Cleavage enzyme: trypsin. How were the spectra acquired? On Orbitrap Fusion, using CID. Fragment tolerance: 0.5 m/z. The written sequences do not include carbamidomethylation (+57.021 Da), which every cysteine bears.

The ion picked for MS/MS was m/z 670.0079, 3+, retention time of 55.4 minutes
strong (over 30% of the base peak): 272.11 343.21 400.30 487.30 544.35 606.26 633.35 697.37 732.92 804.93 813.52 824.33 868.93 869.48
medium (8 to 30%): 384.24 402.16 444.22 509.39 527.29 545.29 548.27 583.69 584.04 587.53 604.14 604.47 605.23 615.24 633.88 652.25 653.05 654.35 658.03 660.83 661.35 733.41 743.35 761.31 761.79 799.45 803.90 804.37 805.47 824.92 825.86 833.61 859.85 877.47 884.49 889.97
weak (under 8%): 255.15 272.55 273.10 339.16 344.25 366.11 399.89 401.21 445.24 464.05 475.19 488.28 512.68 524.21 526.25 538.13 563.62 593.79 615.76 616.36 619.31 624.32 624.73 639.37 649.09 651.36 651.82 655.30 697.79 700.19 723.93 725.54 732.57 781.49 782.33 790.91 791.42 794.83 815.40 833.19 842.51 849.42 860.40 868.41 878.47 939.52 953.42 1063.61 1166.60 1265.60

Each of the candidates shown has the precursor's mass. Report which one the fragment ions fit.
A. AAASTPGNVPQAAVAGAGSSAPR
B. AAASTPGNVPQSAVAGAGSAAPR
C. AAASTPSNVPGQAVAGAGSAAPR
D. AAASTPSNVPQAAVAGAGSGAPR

(D)

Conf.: firm
Ion assignments: 272.11 y2; 343.21 y3; 400.30 y4; 487.30 y5; 544.35 y6; 615.24 y7; 743.35 y9; 842.51 y10; 803.90 y18++; 402.16 b5; 799.45 b9; 1166.60 b13; 583.69 b13++; 1265.60 b14; 633.35 b14++; 697.37 b16++; 732.92 b17++; 761.31 b18++; 804.93 b19++; 833.61 b20++; 868.93 b21++; 255.15 y2-NH3; 526.25 y6-H2O; 527.29 y6-NH3; 654.35 y8-H2O; 384.24 b5-H2O; 781.49 b9-H2O; 401.21 y4 13C; 488.28 y5 13C; 545.29 y6 13C